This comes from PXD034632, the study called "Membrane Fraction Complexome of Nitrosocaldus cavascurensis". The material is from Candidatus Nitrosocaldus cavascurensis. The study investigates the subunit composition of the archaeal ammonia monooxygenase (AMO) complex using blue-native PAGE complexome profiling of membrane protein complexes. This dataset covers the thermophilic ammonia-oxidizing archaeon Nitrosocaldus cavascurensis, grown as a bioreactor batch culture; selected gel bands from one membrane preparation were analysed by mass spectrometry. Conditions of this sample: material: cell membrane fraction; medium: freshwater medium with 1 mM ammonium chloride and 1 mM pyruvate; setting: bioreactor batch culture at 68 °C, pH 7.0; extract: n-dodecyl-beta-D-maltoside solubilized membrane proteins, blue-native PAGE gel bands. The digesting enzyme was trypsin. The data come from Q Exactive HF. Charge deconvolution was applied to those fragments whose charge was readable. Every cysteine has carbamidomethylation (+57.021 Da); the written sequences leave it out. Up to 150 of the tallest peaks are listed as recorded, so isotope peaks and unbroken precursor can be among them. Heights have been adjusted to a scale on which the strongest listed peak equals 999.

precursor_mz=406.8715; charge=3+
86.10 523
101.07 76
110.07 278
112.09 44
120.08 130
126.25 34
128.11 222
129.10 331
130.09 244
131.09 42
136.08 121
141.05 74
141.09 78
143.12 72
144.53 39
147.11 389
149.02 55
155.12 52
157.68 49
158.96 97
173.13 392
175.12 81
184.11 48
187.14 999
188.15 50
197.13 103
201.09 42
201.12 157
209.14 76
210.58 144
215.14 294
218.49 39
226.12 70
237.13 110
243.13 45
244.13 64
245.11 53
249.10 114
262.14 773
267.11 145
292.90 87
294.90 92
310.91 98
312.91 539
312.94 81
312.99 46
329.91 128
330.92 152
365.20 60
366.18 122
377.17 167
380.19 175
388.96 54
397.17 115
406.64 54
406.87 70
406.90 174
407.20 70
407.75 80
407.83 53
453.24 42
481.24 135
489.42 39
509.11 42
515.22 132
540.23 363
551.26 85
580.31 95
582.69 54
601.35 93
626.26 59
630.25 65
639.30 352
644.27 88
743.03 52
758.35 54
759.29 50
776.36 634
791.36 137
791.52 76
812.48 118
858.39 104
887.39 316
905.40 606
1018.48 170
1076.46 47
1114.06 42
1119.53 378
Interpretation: VTIEHVYDDK
Reliability: firm, 99%
Mods: none; Precursor mass error: -0.1 ppm; Share of listed intensity explained: 68%; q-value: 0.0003; Organism: Candidatus Nitrosocaldus; Order not fixed by the main ion series: none
Fragment assignments:
86.10 immonium L/I
110.07 immonium H
129.10 y(1)-H2O
130.09 y(1)-NH3
131.09 y(1)-NH3 M+1
136.08 immonium Y
147.11 y(1)
173.13 a(2)
187.14 internal TI-CO
188.15 internal TI-CO M+1
197.13 internal TI-H2O
201.12 b(2)
209.14 internal HV-CO
215.14 internal TI
237.13 internal HV
243.13 internal IE
244.13 y(2)-H2O
245.11 y(2)-NH3
249.10 internal EH-H2O
262.14 y(2)
267.11 internal EH
366.18 internal EHV
377.17 y(3)
380.19 internal IEH
406.87 parent+++
407.20 parent+++ M+1
481.24 internal TIEH
515.22 internal HVYD
540.23 y(4)
551.26 y(9)-H2O++
580.31 b(5)
639.30 y(5)
758.35 y(6)-H2O
776.36 y(6)
887.39 y(7)-H2O
905.40 y(7)
1018.48 y(8)
1119.53 y(9)